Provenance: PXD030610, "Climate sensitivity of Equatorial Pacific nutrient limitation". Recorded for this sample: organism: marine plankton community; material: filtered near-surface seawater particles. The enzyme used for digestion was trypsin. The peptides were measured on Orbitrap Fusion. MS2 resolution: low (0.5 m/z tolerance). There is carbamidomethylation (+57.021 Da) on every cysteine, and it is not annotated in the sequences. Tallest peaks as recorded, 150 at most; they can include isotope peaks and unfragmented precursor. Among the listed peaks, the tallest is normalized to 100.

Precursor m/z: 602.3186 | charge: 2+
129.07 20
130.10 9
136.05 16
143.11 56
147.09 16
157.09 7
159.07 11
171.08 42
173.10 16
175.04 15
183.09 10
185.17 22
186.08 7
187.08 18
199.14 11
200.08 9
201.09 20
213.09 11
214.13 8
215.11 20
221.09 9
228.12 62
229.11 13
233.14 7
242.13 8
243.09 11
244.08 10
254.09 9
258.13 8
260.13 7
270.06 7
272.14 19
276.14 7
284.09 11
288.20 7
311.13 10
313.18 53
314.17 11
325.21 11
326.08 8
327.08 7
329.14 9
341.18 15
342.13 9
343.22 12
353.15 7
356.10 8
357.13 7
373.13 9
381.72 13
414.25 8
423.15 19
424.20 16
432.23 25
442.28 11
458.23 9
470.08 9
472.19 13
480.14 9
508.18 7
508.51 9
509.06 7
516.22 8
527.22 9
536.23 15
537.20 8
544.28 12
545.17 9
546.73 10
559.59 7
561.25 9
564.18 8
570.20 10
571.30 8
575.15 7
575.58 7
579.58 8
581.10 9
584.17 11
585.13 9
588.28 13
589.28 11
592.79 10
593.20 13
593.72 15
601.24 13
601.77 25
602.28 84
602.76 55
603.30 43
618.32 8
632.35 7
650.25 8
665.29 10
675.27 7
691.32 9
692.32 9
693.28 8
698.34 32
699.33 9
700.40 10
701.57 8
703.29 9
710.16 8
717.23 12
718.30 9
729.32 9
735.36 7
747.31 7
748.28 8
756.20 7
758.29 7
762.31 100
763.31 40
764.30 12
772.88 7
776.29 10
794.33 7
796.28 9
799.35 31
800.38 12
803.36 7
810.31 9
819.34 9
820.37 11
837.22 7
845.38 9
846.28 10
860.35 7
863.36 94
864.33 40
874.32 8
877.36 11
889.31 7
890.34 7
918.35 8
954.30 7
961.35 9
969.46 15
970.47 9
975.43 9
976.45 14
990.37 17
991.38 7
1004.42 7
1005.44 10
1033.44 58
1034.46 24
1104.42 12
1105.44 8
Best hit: VAGITPEIM[Oxidation]EK, probability 99%
Modifications: oxidation on M9 | Chemical formula: C52H90N12O18S | Error: +0.8 ppm | Matched intensity: 33% | Cleavages seen: 9 of 10 | Observed mass: 1202.623 Da
What each peak is:
* 147.09 = y1
* 276.14 = y2
* 423.15 = y3
* 536.23 = y4
* 665.29 = y5
* 762.31 = y6
* 863.36 = y7
* 976.45 = y8
* 1033.44 = y9
* 171.08 = b2
* 228.12 = b3
* 341.18 = b4
* 442.28 = b5
* 129.07 = y1-H2O
* 258.13 = y2-H2O
* 845.38 = y7-H2O
* 143.11 = a2
* 313.18 = a4
* 414.25 = a5
* 593.20 = precursor-H2O 2+
* 763.31 = y6 isotope
* 864.33 = y7 isotope
* 1034.46 = y9 isotope